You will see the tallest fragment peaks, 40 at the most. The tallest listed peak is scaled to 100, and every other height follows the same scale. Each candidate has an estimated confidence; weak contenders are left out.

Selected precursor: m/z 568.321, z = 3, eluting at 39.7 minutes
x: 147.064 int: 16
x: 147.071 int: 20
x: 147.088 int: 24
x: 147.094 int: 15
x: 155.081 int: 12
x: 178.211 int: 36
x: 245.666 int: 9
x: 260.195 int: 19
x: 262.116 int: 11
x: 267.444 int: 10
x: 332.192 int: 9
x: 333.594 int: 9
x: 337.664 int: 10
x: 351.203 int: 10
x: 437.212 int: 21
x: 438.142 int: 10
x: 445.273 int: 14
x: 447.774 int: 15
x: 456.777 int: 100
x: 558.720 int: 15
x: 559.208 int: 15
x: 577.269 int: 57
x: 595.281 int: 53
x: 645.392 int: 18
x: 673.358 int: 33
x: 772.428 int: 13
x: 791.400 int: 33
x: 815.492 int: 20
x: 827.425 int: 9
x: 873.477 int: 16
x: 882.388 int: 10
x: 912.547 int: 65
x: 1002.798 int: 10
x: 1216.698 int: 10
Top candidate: EHAVASPVPGLTVIAGGK
Certainty: fairly high
Modifications: none; Chemical formula: C76H127N21O23; Calculated monoisotopic mass: 1701.9414 Da; Explained intensity: 59%; Bond coverage: 7 of 17; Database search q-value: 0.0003; Residues whose order the peaks leave open: E1-V4, A5-S6, P7-V8, G10-L11, T12-V13, A15-K18
Peak annotations:
- y10++, 456.777
- y10, 912.547
- b6-H2O, 577.269
- b6, 595.281
- b8, 791.400
- b4, 437.212
- y9, 815.492
- y7, 645.392
- y10-H2O++, 447.774
- y5, 445.273
- PG internal, 155.081
- b7-H2O++, 337.664
- PVPG internal, 351.203
- y4, 332.192
Likely interfering peptide: GGFTVDVNGIR, charge 2, m/z 567.80; its peaks: b3 262.116, y6 673.358, y7 772.428, y8 873.477

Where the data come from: Source organism: Mycolicibacterium smegmatis. Conditions of this sample: material: cells; genotype: ApeB-FLAG; treatment: anhydrotetracycline induction; dose: 10 ng/mL anhydrotetracycline; time: exponential phase (6 h); medium: Middlebrook 7H9 with 0.2% glycerol and 0.05% Tween 80; extract: anti-FLAG immunoprecipitation eluate. Enzyme used for proteolysis: trypsin. Spectra from Orbitrap Fusion Lumos, fragmentation method HCD.